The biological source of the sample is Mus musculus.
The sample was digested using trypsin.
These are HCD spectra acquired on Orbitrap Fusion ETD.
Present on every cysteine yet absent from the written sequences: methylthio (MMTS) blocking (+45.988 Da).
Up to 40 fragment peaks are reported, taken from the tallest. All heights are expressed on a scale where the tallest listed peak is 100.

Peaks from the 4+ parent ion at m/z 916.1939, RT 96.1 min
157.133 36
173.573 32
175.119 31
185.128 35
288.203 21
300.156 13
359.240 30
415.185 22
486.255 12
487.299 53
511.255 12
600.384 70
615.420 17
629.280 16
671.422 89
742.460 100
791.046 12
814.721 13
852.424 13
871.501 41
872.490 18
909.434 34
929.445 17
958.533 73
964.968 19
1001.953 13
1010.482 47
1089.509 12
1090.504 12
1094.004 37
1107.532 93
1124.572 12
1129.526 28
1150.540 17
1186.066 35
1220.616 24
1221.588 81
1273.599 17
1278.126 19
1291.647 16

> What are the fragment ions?
157.13 is a2, 175.12 is y1, 185.13 is b2, 288.20 is y2, 300.16 is b3, 359.24 is y3, 415.19 is b4, 487.30 is y4, 600.38 is y5, 629.28 is b6, 671.42 is y6, 742.46 is y7, 791.05 is b23^3, 814.72 is b24^3, 852.42 is b25^3, 871.50 is y8, 958.53 is y9, 1090.50 is y10-NH3, 1094.00 is b21^2, 1107.53 is y10, 1150.54 is b22^2, 1186.07 is b23^2, 1220.62 is y11, 1221.59 is b24^2, 1278.13 is b25^2, 1291.65 is y12

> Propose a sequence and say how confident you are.
LADDVDLEQVANETHGHVGADLAALCSEAALQAIR
Probability: 0.99

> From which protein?
Transitional endoplasmic reticulum ATPase (Vcp, Q01853), residues 390 to 424.

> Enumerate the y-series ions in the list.
y1, y2, y3, y4, y5, y6, y7, y8, y9, y10, y11 and y12.

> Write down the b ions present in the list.
b2, b3, b4, b6, b21, b22, b23, b24 and b25.